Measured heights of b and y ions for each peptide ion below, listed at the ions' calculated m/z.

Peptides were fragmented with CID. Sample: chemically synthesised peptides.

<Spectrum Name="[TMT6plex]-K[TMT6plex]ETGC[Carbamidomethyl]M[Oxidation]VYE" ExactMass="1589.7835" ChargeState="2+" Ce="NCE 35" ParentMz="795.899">
<Mz>311.124 410.192 517.789 557.228 587.428 591.307 640.841 716.471 717.258 722.372 774.280 817.518 874.540 875.327 1004.370 1034.570 1181.606 1280.674</Mz>
<relInt>0.040 0.010 0.140 0.010 0.060 0.480 1.000 0.120 0.050 0.840 0.020 0.040 0.010 0.020 0.010 0.050 0.030 0.030</relInt>
<label>"y2" "y3" "b5 2+" "y4" "b1" "b6 2+" "b7 2+" "b2" "y5" "b8 2+" "y6" "b3" "b4" "y7" "y8" "b5" "b6" "b7"</label>
</Spectrum>

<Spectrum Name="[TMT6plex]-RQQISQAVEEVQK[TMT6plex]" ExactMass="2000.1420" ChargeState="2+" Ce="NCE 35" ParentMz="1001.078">
<Mz>376.276 386.271 480.782 485.785 504.334 514.330 521.304 570.838 603.403 635.359 642.388 680.388 699.881 732.445 744.417 749.415 755.473 808.446 813.444 842.505 861.488 960.556 970.563 1031.593 1041.600 1140.669 1159.652 1246.684 1269.711 1359.768 1398.754 1487.827 1497.822 1615.885 1625.881</Mz>
<relInt>0.660 0.200 0.010 0.140 0.580 0.150 0.070 0.090 0.780 0.210 0.180 0.010 0.350 0.890 0.020 0.200 0.300 0.020 0.510 0.120 0.730 0.420 0.380 0.400 0.210 0.440 0.140 0.610 0.890 0.210 1.000 0.130 0.620 0.230 0.790</relInt>
<label>"y1" "b1" "y6 2+" "b6 2+" "y2" "b2" "b7 2+" "b8 2+" "y3" "b9 2+" "b3" "y10 2+" "b10 2+" "y4" "y11 2+" "b11 2+" "b4" "y12 2+" "b12 2+" "b5" "y5" "y6" "b6" "y7" "b7" "b8" "y8" "y9" "b9" "y10" "b10" "y11" "b11" "y12" "b12"</label>
</Spectrum>

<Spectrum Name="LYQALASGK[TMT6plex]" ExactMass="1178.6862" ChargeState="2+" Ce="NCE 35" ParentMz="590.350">
<Mz>277.155 296.187 376.276 405.213 433.297 452.277 476.250 520.329 533.808 660.372 704.450 747.404 775.488 804.425 903.546</Mz>
<relInt>0.030 0.010 0.240 0.100 1.000 0.170 0.180 1.000 0.170 0.630 0.190 0.480 0.150 0.090 0.020</relInt>
<label>"b2" "y4 2+" "y1" "b3" "y2" "y7 2+" "b4" "y3" "y8 2+" "b6" "y5" "b7" "y6" "b8" "y7"</label>
</Spectrum>

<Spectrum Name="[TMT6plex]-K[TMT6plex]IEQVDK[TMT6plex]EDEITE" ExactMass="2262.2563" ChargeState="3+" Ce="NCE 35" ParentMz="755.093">
<Mz>249.108 294.218 350.760 415.281 479.310 528.845 546.785 586.358 587.428 700.512 764.987 829.555 887.022 951.543 957.613 1008.085 1056.682 1092.562 1171.709 1207.589 1306.658</Mz>
<relInt>0.054 0.027 0.027 0.216 0.243 0.162 0.027 0.919 0.108 1.000 0.054 0.162 0.297 0.648 0.027 0.486 0.054 0.216 0.081 0.081 0.027</relInt>
<label>"y2" "b1 2+" "b2 2+" "b3 2+" "b4 2+" "b5 2+" "y7 2+" "b6 2+" "b1" "b2" "b7 2+" "b3" "b9 2+" "b10 2+" "b4" "b11 2+" "b5" "y7" "b6" "y8" "y9"</label>
</Spectrum>

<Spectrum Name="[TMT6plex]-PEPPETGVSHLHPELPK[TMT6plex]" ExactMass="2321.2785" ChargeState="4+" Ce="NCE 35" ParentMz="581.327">
<Mz>237.168 293.710 317.194 327.223 358.231 376.276 400.575 406.758 429.585 456.266 462.608 473.328 475.287 481.615 504.267 515.298 531.829 536.617 553.318 558.312 586.413 600.359 617.326 623.014 630.825 643.875 649.677 650.371 687.367 693.409 715.455 721.919 755.896 772.443 779.414 804.423 812.508 836.965 868.944 880.461 885.491 925.486 937.483 949.567 1036.551 1123.583</Mz>
<relInt>0.160 0.060 0.010 0.120 0.010 0.240 0.030 0.480 0.090 0.320 0.060 0.940 0.100 0.090 0.040 0.380 0.110 0.120 0.440 0.120 0.120 0.130 0.730 0.170 0.070 0.460 0.050 0.040 0.140 0.270 0.060 0.300 1.000 0.410 0.200 0.010 0.120 0.100 0.090 0.040 0.080 0.190 0.080 0.010 0.010 0.010</relInt>
<label>"y2 2+" "y3 2+" "y6 3+" "b1" "y4 2+" "y1" "y8 3+" "y5 2+" "y9 3+" "b2" "y10 3+" "y2" "y6 2+" "y11 3+" "b12 3+" "y12 3+" "y7 2+" "b13 3+" "b3" "y13 3+" "y3" "y8 2+" "b15 3+" "y15 3+" "b10 2+" "y9 2+" "b16 3+" "b4" "b11 2+" "y10 2+" "y4" "y11 2+" "b12 2+" "y12 2+" "b5" "b13 2+" "y5" "y13 2+" "b14 2+" "b6" "y14 2+" "b15 2+" "b7" "y6" "b8" "b9"</label>
</Spectrum>

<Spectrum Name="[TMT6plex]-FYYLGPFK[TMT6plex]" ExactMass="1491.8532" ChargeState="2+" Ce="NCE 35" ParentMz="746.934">
<Mz>376.276 377.239 523.344 540.302 558.818 620.397 677.418 703.365 790.502 816.449 873.471 953.566 1116.629 1117.592</Mz>
<relInt>0.240 0.350 0.050 0.370 0.020 0.440 1.000 0.620 0.420 0.560 0.330 0.350 0.300 0.380</relInt>
<label>"y1" "b1" "y2" "b2" "y7 2+" "y3" "y4" "b3" "y5" "b4" "b5" "y6" "y7" "b7"</label>
</Spectrum>

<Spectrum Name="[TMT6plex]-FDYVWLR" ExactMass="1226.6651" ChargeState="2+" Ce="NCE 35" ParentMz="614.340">
<Mz>175.119 288.203 377.239 474.282 492.266 573.351 655.329 736.414 754.397 851.441 940.477 1053.561</Mz>
<relInt>0.040 0.020 0.060 0.040 0.990 0.040 0.150 1.000 0.500 0.160 0.440 0.280</relInt>
<label>"y1" "y2" "b1" "y3" "b2" "y4" "b3" "y5" "b4" "y6" "b5" "b6"</label>
</Spectrum>

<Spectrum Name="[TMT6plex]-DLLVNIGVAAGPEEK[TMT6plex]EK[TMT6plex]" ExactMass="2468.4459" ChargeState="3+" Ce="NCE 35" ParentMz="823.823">
<Mz>345.197 376.276 431.792 458.281 496.313 505.318 560.834 571.365 609.361 637.871 670.434 673.390 708.909 758.443 784.477 786.953 843.496 862.576 897.561 900.517 950.051 954.582 983.075 991.619 1006.593 1047.596 1053.651 1063.135 1120.661 1124.688 1195.725 1217.714 1252.746 1274.736 1345.773 1416.810 1478.842 1515.878 1572.900 1607.884 1800.027</Mz>
<relInt>0.220 0.180 0.190 0.250 0.180 0.130 0.010 0.560 0.590 1.000 0.510 0.580 0.490 0.190 0.600 0.780 0.240 0.090 0.440 0.620 0.430 0.450 0.150 0.080 0.220 0.290 0.260 0.250 0.350 0.220 0.220 0.270 0.140 0.440 0.160 0.150 0.040 0.010 0.060 0.030 0.010</relInt>
<label>"b1" "y1" "y3 2+" "b2" "y4 2+" "y2" "y5 2+" "b3" "y6 2+" "y7 2+" "b4" "y8 2+" "y9 2+" "y10 2+" "b5" "y11 2+" "y12 2+" "y3" "b6" "y13 2+" "y14 2+" "b7" "b15 2+" "y4" "y15 2+" "b16 2+" "b8" "y16 2+" "y5" "b9" "b10" "y6" "b11" "y7" "y8" "y9" "b13" "y10" "y11" "b14" "y13"</label>
</Spectrum>

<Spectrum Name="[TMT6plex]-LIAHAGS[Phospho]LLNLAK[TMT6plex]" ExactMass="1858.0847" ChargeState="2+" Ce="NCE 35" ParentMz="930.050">
<Mz>343.254 376.276 396.750 447.313 456.338 480.249 527.375 534.307 560.397 562.818 593.333 598.336 650.355 664.434 666.866 674.440 702.384 735.471 742.415 758.926 787.524 792.493 900.608 959.491 1067.606 1072.575 1124.628 1185.659 1195.665 1299.702 1332.724 1403.761 1412.786 1483.823 1516.845</Mz>
<relInt>0.170 0.440 0.020 0.170 0.250 0.010 0.300 0.060 0.130 0.030 0.030 0.080 0.100 0.250 0.030 0.230 0.060 0.270 1.000 0.120 0.200 0.180 0.470 0.020 0.030 0.070 0.090 0.130 0.120 0.080 0.100 0.150 0.090 0.200 0.050</relInt>
<label>"b1" "y1" "b6 2+" "y2" "b2" "b7 2+" "b3" "y7 2+" "y3" "y8 2+" "b9 2+" "y9 2+" "b10 2+" "b4" "y10 2+" "y4" "y11 2+" "b5" "b12 2+" "y12 2+" "y5" "b6" "y6" "b7" "y7" "b8" "y8" "b9" "y9" "b10" "y10" "y11" "b11" "b12" "y12"</label>
</Spectrum>

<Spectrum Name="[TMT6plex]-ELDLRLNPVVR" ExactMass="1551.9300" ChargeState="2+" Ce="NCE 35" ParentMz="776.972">
<Mz>359.213 470.309 472.297 483.814 485.300 541.327 542.322 584.352 587.324 590.848 597.870 640.382 689.916 697.436 700.408 853.537 856.509 966.621 969.593 1081.648 1083.636 1194.732 1279.757 1378.826</Mz>
<relInt>0.080 0.080 0.060 0.680 0.010 0.040 0.050 0.060 1.000 0.060 0.280 0.100 0.220 0.130 0.050 0.030 0.060 0.710 0.010 0.040 0.080 0.080 0.030 0.350</relInt>
<label>"b1" "y4" "b2" "y8 2+" "b6 2+" "y9 2+" "b7 2+" "y5" "b3" "b8 2+" "y10 2+" "b9 2+" "b10 2+" "y6" "b4" "y7" "b5" "y8" "b6" "y9" "b7" "y10" "b9" "b10"</label>
</Spectrum>

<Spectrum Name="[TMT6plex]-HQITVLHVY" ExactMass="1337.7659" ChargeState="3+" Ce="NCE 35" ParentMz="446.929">
<Mz>182.081 184.118 248.147 281.150 304.690 315.684 355.213 366.208 367.229 404.748 418.208 422.750 461.290 486.779 495.288 529.819 531.293 579.353 608.372 630.361 709.419 731.409 808.488 844.493 921.572</Mz>
<relInt>0.080 0.020 0.340 0.140 0.290 0.010 0.140 0.030 0.240 0.230 0.150 0.030 0.130 0.030 0.220 1.000 0.150 0.160 0.030 0.110 0.010 0.380 0.010 0.040 0.060</relInt>
<label>"y1" "b1 2+" "b2 2+" "y2" "b3 2+" "y5 2+" "b4 2+" "y6 2+" "b1" "b5 2+" "y3" "y7 2+" "b6 2+" "y8 2+" "b2" "b7 2+" "y4" "b8 2+" "b3" "y5" "b4" "y6" "b5" "y7" "b6"</label>
</Spectrum>

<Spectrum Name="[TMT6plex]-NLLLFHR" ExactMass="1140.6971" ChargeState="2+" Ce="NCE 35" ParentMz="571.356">
<Mz>175.119 312.178 343.211 344.213 457.297 459.246 484.300 683.465 685.414 798.498 830.534 967.593</Mz>
<relInt>0.283 0.091 0.061 0.313 0.758 0.222 0.202 0.687 0.313 0.263 1.000 0.565</relInt>
<label>"y1" "y2" "y5 2+" "b1" "b2" "y3" "b6 2+" "b4" "y5" "y6" "b5" "b6"</label>
</Spectrum>

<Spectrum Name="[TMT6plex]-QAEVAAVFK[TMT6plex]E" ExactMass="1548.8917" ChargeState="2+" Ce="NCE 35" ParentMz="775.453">
<Mz>358.229 411.750 429.266 447.268 496.803 505.318 558.308 561.324 596.842 652.387 657.377 701.927 728.414 751.455 799.451 822.492 893.529 898.520 992.598 1045.588 1121.640 1192.677</Mz>
<relInt>0.330 0.030 0.190 0.030 0.020 0.250 0.880 0.040 0.050 0.550 0.760 1.000 0.610 0.420 0.440 0.450 0.580 0.410 0.480 0.220 0.240 0.450</relInt>
<label>"b1" "y5 2+" "b2" "y6 2+" "y7 2+" "y2" "b3" "y8 2+" "y9 2+" "y3" "b4" "b9 2+" "b5" "y4" "b6" "y5" "y6" "b7" "y7" "b8" "y8" "y9"</label>
</Spectrum>

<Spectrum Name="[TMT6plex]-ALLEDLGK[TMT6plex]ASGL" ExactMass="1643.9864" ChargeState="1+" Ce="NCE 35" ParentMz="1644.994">
<Mz>527.375 656.418 704.450 761.472 771.445 874.556 884.529 941.551 989.583 1118.625 1231.710 1298.808 1344.794 1369.846 1456.878 1513.899</Mz>
<relInt>0.030 0.070 0.050 0.150 0.400 0.560 0.130 0.080 0.180 0.100 0.120 1.000 0.180 0.800 0.420 0.300</relInt>
<label>"b3" "b4" "y5" "y6" "b5" "y7" "b6" "b7" "y8" "y9" "y10" "b8" "y11" "b9" "b10" "b11"</label>
</Spectrum>